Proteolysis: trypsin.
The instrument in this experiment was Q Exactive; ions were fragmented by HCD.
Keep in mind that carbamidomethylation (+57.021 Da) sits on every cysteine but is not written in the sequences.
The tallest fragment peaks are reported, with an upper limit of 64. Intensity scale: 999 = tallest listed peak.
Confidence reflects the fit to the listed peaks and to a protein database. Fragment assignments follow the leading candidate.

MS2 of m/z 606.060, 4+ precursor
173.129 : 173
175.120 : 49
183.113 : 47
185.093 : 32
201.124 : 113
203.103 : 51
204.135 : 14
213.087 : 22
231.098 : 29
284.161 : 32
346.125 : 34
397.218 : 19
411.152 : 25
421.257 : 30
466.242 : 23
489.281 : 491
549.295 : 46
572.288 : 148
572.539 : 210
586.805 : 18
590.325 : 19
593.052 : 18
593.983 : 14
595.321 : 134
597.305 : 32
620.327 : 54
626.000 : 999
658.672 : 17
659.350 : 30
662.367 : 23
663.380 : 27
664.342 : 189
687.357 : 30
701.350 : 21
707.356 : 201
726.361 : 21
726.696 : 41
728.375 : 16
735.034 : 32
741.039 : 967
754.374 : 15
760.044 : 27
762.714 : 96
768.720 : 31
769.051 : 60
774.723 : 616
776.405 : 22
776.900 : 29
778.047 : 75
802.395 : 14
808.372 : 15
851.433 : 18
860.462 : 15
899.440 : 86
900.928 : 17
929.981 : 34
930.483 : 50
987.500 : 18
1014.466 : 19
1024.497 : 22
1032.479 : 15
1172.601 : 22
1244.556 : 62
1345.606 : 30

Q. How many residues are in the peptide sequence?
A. Number of residues: 21.

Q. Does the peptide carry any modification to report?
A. No reportable modification.

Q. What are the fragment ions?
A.
- 175.120: y1
- 421.257: y3
- 663.380: y5
- 489.281: y8^2
- 595.321: y10^2
- 397.218: y10^3
- 659.350: y11^2
- 776.405: y13^2
- 626.000: y16^3
- 664.342: y17^3
- 707.356: y18^3
- 741.039: y19^3
- 774.723: y20^3
- 201.124: b2
- 1172.601: y10-NH3
- 586.805: y10-NH3^2
- 929.981: y16-NH3^2
- 987.500: y17-NH3^2
- 183.113: b2-H2O
- 284.161: b3-H2O
- 173.129: a2
- 185.093: DP-CO internal
- 203.103: TT internal
- 213.087: DP internal
- 231.098: TE internal
- 346.125: TED internal
- 687.357: PARSFQ internal
- 776.900: y13^2 iso1
- 930.483: y16-NH3^2 iso1

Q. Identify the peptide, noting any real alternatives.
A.
  VTTEDPARSFQPDTGRIEVFR - confident, 99%

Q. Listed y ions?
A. y1, y3, y5, y8, y10, y11, y13, y16, y17, y18, y19 and y20.

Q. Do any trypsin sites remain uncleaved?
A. The chain stayed uncut after R8 and R16, which makes 2.

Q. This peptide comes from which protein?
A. Pyruvate carboxylase, mitochondrial (Pc, Q05920), residues 378 to 398 (other genes whose proteins hold it: 1).

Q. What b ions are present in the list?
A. b2.